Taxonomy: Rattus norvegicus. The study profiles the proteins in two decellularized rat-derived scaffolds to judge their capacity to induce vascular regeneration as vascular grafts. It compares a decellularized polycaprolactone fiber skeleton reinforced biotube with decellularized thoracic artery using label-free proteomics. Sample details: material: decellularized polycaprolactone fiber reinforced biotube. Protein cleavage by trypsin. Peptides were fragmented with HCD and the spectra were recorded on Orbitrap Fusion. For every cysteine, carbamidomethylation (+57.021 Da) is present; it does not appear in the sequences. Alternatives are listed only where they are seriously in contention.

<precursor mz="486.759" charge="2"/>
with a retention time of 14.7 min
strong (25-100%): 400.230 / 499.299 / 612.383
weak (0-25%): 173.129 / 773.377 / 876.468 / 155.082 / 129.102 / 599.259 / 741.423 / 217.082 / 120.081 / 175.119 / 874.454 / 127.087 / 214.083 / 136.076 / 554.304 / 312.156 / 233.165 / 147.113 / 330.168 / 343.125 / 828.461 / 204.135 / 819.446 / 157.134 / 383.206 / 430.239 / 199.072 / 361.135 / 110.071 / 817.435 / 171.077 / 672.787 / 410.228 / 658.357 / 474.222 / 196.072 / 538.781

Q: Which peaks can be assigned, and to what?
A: 175.119: y(1) +R, 400.230: y(4) +PGA, 499.299: y(5) +V, 612.383: y(6) +L, 741.423: y(7) +E, 828.461: y(8) +S, 361.135: b(4), 474.222: b(5) +L, 383.206: y(4)-NH3, 214.083: b(3)-H2O, 343.125: b(4)-H2O, 127.087: internal PG-CO, 155.082: internal PG, 199.072: internal SE-H2O, 217.082: internal SE, 312.156: internal SEL-H2O, 330.168: internal SEL

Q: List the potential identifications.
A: GSSELVPGAR - 99%

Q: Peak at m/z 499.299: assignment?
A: At m/z 499.299: y(5), corresponding to the last 5 residues (VPGAR), charge 1+.

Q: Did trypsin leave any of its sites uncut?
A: No site was missed.

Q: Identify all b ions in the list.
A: b4 and b5.

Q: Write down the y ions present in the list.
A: y1, y4, y5, y6, y7 and y8.